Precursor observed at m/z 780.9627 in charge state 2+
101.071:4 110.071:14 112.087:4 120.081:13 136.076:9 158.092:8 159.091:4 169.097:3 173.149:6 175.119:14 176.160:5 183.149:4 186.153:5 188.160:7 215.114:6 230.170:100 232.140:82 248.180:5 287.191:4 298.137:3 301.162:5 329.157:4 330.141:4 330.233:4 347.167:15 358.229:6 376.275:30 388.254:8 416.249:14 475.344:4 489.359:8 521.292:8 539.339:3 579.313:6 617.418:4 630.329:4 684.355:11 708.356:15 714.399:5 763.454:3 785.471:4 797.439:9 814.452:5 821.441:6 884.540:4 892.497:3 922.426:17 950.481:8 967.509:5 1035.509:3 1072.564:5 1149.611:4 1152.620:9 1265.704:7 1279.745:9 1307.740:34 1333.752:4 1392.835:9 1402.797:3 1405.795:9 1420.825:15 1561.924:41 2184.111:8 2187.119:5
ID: (+229.16)-GAYYIFQIK(+229.16)
Estimated probability: 99%
Mods: a TMT 6/10/11-plex tag on the N-terminus and a TMT 6/10/11-plex tag on K9 | Molecular formula: C71[13C]8H119N13[15N]2O17 | Calculated mass: 1559.9117 Da | Mass error: -0.6 ppm | Share of listed intensity explained: 31% | Backbone bonds with an ion: 8 of 8 | Source protein: Fibulin-5 (FBLN5, Q9UBX5) | Protein's organism: Homo sapiens | Order not fixed by the main ion series: none
Assigned peaks: 376.275 y1 | 489.359 y2 | 617.418 y3 | 287.191 b1 | 358.229 b2 | 521.292 b3 | 684.355 b4 | 797.439 b5 | 1072.564 b7 | 330.233 a2 | 101.071 Q immonium | 120.081 F immonium | 136.076 Y immonium | 230.170 tag ion

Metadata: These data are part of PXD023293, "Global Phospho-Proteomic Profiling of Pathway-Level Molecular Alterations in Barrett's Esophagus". The sample was taken from Homo sapiens. Sample conditions: material: esophageal biopsy; multiplexed: Barrett's esophagus, paired adjacent normal and non-Barrett's control biopsies. Protein digestion was performed with trypsin. The instrument used was Q Exactive HF-X. The peak lists were processed by MaxQuant, which moves fragments of known charge to their 1+ m/z.